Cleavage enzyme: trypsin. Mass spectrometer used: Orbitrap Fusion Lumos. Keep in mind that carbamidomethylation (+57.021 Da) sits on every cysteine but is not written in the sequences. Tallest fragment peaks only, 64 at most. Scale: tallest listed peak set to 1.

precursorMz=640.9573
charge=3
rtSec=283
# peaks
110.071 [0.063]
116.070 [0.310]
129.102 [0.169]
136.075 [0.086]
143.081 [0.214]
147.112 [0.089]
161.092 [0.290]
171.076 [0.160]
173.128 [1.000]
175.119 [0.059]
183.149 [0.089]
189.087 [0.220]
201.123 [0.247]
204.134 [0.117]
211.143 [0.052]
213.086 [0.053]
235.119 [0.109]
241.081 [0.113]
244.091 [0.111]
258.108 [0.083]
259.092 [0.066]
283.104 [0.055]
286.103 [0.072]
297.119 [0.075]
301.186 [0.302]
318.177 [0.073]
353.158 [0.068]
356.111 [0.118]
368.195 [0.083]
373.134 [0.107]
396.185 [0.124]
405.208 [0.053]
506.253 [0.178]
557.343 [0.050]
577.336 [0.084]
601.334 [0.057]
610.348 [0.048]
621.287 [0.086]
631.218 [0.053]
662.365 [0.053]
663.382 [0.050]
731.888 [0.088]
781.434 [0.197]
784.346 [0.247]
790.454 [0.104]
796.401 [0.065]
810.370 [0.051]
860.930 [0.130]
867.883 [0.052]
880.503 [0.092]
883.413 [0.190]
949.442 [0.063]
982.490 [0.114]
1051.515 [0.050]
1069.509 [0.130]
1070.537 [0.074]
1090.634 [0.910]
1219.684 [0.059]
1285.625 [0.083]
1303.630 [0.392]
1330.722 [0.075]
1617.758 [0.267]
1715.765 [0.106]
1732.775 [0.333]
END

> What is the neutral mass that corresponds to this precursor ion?
Evaluating 3 × (m/z − 1.00728) gives 1919.850 Da.

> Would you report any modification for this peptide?
No modifications to list.

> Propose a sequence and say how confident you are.
STDGQEPHSVVYDTSNGK 99%

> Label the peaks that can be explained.
imm H at 110.071, y1-H2O at 129.102, imm Y at 136.075, y1 at 147.112, a2 at 161.092, b2-H2O at 171.076, b2 at 189.087, y2 at 204.134, b3-H2O at 286.103, y3 at 318.177, y4 at 405.208, y5 at 506.253, y6 at 621.287, y7 at 784.346, y8 at 883.413, y9 at 982.490, y10 at 1069.509, y12-H2O at 1285.625, y12 at 1303.630, y15 at 1617.758, y16 at 1732.775
Likely also present: SLEEDQEPIVSHQKPGK [z=3] - b2 at 201.123, y3 at 301.186, y5 at 557.343, y7 at 781.434, y8 at 880.503, y10 at 1090.634, y11 at 1219.684